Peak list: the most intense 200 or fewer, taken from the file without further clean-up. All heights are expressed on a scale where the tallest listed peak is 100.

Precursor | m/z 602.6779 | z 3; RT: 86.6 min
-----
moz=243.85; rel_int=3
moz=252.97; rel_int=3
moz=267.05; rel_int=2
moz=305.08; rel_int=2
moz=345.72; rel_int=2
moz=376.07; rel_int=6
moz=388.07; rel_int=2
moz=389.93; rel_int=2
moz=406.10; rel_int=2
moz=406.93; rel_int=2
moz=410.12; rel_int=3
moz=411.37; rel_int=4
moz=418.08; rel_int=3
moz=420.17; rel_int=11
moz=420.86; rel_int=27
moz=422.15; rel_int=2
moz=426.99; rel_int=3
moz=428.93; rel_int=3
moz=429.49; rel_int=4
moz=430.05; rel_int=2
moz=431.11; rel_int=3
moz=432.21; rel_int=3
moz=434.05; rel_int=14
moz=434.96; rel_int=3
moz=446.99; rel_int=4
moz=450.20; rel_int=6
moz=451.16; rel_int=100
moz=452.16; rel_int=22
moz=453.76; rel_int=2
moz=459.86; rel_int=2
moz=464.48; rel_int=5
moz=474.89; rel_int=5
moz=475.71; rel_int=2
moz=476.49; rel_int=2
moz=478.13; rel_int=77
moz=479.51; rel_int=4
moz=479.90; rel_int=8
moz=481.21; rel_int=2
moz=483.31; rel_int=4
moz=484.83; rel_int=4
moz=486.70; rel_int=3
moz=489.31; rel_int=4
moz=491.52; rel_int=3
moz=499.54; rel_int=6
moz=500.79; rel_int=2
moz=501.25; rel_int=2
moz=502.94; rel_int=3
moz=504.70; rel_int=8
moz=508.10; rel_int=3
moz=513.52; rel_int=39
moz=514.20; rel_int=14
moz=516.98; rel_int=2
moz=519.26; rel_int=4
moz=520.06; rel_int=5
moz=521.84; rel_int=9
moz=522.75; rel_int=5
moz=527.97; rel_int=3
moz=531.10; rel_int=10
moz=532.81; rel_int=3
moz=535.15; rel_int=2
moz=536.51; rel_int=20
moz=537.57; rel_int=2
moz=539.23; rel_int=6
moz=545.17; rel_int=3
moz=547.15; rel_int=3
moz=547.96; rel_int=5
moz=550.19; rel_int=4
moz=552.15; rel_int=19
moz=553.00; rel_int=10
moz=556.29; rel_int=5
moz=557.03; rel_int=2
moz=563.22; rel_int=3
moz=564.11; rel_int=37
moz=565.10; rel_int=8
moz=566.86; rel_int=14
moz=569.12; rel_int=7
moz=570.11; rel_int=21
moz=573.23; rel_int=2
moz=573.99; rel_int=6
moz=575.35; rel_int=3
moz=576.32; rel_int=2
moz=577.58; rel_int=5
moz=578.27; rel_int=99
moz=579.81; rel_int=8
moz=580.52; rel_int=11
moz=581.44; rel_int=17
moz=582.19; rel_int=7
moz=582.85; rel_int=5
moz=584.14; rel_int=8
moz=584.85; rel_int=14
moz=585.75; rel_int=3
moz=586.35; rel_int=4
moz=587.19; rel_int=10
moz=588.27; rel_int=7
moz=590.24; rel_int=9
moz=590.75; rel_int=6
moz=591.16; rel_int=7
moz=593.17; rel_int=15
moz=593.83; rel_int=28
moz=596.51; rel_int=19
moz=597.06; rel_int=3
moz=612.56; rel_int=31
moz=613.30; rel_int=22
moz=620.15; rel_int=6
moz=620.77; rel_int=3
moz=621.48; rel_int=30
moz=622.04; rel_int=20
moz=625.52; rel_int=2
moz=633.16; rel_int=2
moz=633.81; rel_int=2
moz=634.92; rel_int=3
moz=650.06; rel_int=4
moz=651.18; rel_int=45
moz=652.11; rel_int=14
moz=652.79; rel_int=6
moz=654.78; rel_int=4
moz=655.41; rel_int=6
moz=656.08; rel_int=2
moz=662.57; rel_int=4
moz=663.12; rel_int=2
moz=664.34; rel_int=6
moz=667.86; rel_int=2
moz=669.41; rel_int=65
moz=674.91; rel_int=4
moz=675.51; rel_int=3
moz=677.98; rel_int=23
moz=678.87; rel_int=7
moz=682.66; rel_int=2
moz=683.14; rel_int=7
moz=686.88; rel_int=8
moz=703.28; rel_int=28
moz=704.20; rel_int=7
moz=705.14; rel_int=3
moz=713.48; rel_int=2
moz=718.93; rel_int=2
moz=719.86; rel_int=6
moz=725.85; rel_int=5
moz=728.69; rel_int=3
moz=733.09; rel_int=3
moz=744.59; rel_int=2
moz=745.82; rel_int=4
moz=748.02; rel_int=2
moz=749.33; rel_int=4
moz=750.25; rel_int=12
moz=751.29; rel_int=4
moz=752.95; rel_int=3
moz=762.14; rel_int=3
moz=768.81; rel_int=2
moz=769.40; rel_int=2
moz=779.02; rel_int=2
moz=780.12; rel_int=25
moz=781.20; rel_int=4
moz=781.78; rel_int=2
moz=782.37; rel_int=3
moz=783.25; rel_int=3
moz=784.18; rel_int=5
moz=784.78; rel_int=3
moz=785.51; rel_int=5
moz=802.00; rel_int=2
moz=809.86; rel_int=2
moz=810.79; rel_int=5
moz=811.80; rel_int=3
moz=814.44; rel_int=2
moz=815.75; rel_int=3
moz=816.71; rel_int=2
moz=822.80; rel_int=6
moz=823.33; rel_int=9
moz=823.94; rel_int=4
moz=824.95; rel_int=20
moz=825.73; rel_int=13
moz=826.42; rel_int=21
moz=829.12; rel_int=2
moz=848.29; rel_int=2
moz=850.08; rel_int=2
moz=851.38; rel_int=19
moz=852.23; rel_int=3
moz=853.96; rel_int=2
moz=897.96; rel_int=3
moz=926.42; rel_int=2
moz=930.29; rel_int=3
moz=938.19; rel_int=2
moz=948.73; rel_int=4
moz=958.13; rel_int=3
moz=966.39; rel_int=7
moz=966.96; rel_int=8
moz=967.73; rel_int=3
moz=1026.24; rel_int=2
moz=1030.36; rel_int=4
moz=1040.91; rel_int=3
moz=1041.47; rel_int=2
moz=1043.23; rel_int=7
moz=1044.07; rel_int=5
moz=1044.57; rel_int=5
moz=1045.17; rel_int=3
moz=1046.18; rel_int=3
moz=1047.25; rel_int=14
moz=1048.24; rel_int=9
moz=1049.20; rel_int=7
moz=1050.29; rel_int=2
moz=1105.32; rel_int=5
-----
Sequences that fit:
- [TMTpro]-ELGVHDAESLK[TMTpro] 98%
Molecular formula: C67[13C]14H134N16[15N]4O25; Bonds covered: 8 of 10; Observed mass: 1805.012 Da; Order taken from the database: L2-V4
Fragment ions: 406.10 a1; 420.86 b5(2+); 434.05 b1; 434.96 b1+i; 451.16 y1; 452.16 y1+i; 478.13 b6(2+); 504.70 b7-18(2+); 513.52 b7(2+); 552.15 y7(2+); 564.11 y2; 565.10 y2+i; 578.27 b8(2+); 596.51 parent-18(3+); 612.56 b9-18(2+); 651.18 y3; 652.11 y3+i; 669.41 b10-18(2+); 703.28 b4; 704.20 b4+i; 780.12 y4; 781.20 y4+i; 851.38 y5; 852.23 y5+i; 966.39 y6; 1026.24 b7

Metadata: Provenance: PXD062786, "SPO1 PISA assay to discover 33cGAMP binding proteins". Material from Bacillus phage SPO1 was analysed. Sample conditions: material: phage-infected cell lysate; extract: soluble protein after heat treatment (PISA); multiplexed conditions: buffer control, 3′3′-cGAMP 200 µM, 3′3′-cGG 200 µM; heat gradient 48–58 °C. enzyme=trypsin. The peptide ions were fragmented by CID; the mass spectrometer was Orbitrap Eclipse. MS2 resolution: low (0.5 m/z tolerance).